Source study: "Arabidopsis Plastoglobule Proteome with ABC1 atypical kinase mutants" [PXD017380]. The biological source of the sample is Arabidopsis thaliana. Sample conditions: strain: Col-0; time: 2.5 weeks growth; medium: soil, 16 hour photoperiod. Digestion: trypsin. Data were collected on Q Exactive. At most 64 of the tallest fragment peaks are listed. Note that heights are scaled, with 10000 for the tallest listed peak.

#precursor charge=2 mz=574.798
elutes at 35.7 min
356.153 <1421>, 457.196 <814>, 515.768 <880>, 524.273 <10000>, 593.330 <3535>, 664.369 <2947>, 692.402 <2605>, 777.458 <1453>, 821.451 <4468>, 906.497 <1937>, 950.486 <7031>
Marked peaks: 593.330 y5; 692.402 y6 +V; 821.451 y7 +E; 950.486 y8 +E; 524.273 y9++ +P; 457.196 b4; 515.768 y9-NH3++
Putative peptide: TPEEVFDALK, secure
Modified residues: none | Matched intensity: 79% | Cleavages seen: 5 of 9 | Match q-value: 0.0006